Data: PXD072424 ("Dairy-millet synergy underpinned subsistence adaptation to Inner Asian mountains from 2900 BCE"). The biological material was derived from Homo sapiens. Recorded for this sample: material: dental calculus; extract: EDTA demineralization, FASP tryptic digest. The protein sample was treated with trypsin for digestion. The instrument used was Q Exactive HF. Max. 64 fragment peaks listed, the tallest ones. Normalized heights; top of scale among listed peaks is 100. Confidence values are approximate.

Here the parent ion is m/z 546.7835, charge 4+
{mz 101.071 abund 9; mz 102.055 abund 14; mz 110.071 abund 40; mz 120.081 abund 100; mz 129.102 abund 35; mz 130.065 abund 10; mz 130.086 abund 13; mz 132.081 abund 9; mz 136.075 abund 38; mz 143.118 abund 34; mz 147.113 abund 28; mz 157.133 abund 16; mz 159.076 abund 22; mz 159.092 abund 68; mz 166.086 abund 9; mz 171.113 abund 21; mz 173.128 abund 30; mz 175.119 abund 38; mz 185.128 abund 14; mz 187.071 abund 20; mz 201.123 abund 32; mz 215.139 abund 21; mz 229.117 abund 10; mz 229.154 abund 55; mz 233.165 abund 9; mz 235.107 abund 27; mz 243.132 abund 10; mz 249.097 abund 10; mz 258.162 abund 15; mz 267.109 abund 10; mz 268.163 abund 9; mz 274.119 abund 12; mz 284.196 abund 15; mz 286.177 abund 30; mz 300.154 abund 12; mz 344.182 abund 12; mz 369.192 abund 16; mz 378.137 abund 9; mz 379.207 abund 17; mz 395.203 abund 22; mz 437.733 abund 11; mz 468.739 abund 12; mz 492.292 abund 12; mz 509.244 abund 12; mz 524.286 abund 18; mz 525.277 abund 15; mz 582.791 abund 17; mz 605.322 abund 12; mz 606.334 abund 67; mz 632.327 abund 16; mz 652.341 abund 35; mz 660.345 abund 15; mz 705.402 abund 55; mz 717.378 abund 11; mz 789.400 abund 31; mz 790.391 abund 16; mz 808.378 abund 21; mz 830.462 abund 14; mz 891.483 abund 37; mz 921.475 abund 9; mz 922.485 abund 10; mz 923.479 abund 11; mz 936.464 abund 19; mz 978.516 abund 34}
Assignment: LEEHLEGIVN[Deamidated]IFHQYSVR
Reliability: 99%
Next best: none close
Modified residues: deamidation on N10
Error: +1.7 ppm
Neutral mass: 2183.105 Da
Order not fixed by the main ion series: L1-E2, E3-H4, L5-E6, Y15-V17
What each peak is:
| m/z | ion |
|---|---|
| 175.119 | y1 |
| 524.286 | y4 |
| 652.341 | y5 |
| 789.400 | y6 |
| 395.203 | y6^2 |
| 936.464 | y7 |
| 468.739 | y7^2 |
| 525.277 | y8^2 |
| 582.791 | y9^2 |
| 632.327 | y10^2 |
| 717.378 | y12^2 |
| 243.132 | b2 |
| 509.244 | b4 |
| 808.378 | b7 |
| 921.475 | b8 |
| 215.139 | a2 |
| 344.182 | a3 |
| 300.154 | internal LEG |
| 101.071 | imm Q |
| 102.055 | imm E |
| 110.071 | imm H |
| 120.081 | imm F |
| 136.075 | imm Y |
| 922.485 | b8+i |